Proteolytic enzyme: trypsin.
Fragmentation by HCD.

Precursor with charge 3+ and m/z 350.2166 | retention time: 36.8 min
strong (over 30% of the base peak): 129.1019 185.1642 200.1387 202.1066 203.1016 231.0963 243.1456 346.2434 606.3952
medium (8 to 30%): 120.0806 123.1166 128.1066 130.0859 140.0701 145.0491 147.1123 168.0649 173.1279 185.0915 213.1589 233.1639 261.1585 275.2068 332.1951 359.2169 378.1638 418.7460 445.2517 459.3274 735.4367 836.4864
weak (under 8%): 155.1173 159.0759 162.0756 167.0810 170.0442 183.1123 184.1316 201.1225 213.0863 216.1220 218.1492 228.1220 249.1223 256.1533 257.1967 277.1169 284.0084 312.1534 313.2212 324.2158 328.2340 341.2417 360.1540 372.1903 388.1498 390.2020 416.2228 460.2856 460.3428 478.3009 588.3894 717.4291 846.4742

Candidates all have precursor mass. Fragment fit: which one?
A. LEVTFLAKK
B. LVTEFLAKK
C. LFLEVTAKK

Chosen: B (LVTEFLAKK).

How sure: 0.99
Peak labels:
120.0806,imm(F)
129.1019,y1-H2O
130.0859,y1-NH3
147.1123,y1
185.1642,a2
213.1589,b2
257.1967,y2-H2O
275.2068,y2
313.2212,int. LAK
328.2340,y3-H2O
332.1951,int. FLA
346.2434,y3
359.2169,y6-H2O 2+
360.1540,int. TEF-H2O
372.1903,int. EFL-H2O
378.1638,int. TEF
390.2020,int. EFL
418.7460,y7 2+
459.3274,y4
606.3952,y5
717.4291,y6-H2O
735.4367,y6
836.4864,y7